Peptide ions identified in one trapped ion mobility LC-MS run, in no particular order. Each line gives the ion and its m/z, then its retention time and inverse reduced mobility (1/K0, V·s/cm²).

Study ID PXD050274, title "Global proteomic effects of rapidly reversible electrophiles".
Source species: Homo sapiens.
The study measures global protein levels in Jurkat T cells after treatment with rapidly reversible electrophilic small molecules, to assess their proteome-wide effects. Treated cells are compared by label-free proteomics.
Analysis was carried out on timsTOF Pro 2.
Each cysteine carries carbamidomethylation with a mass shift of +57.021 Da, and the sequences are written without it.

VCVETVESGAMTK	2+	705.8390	25.0	0.977
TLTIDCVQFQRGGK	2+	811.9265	28.5	1.073
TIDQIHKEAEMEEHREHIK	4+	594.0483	21.1	0.824
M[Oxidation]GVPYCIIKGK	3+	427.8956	25.8	0.759
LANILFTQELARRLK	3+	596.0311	36.3	0.858
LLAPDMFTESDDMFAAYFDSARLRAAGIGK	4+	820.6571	49.4	1.017
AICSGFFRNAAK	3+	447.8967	26.1	0.772
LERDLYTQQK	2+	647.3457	18.2	0.950
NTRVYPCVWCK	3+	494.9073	26.0	0.779
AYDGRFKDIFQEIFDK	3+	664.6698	43.8	0.861
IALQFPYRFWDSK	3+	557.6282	42.2	0.791
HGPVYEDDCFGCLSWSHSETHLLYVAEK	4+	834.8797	36.3	1.015
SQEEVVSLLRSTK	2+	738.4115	29.5	1.061
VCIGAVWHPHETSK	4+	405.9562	25.2	0.759
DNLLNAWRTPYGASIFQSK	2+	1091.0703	42.6	1.220
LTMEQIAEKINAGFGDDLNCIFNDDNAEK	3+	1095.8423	51.0	1.064
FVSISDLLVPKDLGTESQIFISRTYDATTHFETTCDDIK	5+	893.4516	50.2	1.052
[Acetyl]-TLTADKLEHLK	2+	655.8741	24.1	0.988
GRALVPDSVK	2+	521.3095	20.1	0.868
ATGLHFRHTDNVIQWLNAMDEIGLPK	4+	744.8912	44.4	0.974
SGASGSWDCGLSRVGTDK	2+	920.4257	25.8	1.120
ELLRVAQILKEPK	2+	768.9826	31.2	1.102
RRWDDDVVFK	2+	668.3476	25.9	0.946
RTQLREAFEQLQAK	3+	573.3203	25.6	0.869
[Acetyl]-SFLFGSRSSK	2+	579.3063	36.5	0.917
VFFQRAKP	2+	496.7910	21.8	0.868